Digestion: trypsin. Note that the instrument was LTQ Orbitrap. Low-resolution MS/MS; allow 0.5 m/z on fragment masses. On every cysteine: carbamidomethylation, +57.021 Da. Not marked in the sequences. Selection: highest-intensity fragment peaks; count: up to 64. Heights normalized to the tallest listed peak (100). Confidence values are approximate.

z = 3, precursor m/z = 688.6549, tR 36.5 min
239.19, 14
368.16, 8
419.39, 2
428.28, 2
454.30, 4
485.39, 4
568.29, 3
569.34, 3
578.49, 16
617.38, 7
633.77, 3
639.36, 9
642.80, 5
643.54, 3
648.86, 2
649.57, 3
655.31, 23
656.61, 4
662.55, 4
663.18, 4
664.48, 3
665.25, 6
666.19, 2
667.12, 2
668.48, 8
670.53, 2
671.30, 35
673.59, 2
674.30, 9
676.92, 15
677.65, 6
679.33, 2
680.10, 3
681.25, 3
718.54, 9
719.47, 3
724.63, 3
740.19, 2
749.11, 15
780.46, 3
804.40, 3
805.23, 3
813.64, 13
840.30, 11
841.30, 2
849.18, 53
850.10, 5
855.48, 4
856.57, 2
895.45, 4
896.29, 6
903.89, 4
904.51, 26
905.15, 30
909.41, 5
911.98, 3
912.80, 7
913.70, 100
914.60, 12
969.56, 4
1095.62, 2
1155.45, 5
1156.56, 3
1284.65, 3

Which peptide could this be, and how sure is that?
{"THEAEIVEGENHTYCIR[Label:13C(6)]": "99%"}

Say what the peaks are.
239.19 b2, 368.16 b3, 454.30 y3, 485.39 y7^2+, 568.29 b5, 578.49 y9^2+, 617.38 y4, 642.80 y10^2+, 655.31 y16^3+, 674.30 b12^2+, 718.54 y5, 719.47 y5 13C, 724.63 b13^2+, 749.11 y12^2+, 780.46 b7, 813.64 y13^2+, 840.30 y14-H2O^2+ or y14-NH3^2+, 849.18 y14^2+, 855.48 y6, 856.57 y6 13C, 904.51 y15-H2O^2+, 909.41 b8, 913.70 y15^2+, 969.56 y7, 1095.62 b10, 1284.65 y10

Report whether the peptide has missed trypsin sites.
None present.

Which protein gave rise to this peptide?
Filamin-A (Flna, Q8BTM8), residues 2185 to 2201.